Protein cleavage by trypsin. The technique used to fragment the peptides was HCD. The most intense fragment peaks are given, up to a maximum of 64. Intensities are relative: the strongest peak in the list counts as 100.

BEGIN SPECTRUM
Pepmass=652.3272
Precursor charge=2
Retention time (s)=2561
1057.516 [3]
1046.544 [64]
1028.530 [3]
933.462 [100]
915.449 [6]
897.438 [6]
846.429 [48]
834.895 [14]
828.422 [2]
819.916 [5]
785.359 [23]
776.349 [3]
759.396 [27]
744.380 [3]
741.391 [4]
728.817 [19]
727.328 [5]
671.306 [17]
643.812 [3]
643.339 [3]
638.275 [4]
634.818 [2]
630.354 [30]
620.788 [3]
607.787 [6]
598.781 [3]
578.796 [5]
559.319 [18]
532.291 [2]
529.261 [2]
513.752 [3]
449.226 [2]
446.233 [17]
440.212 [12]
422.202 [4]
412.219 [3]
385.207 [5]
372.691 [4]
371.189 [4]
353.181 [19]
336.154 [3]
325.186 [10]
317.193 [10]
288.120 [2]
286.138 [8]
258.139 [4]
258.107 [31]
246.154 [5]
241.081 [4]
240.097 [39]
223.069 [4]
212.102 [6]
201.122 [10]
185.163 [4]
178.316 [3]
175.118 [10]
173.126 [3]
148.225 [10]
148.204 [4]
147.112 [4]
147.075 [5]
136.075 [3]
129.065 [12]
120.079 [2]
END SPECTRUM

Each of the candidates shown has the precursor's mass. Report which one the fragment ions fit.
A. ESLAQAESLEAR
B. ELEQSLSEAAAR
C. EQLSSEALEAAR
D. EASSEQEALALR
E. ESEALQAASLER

EQLSSEALEAAR (C). b and y ion matches: 3 for A, 3 for B, 12 for C, 2 for D and 1 for E.

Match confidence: 99%
Marked peaks: internal LS-28 = 173.13, y1 = 175.12, internal LS = 201.12, b2-18 = 240.10, b2-17 = 241.08, y2 = 246.15, b2 = 258.11, internal SEA = 288.12, y3 = 317.19, b3-18 = 353.18, b3 = 371.19, internal ALEA = 385.21, b4-18 = 440.21, y4 = 446.23, y5 = 559.32, y11-18^2 = 578.80, y6 = 630.35, precursor-17^2 = 643.81, b7-18 = 727.33, y7-18 = 741.39, y7 = 759.40, y8-18 = 828.42, y8 = 846.43, y9-18 = 915.45, y9 = 933.46, y10-18 = 1028.53, y10 = 1046.54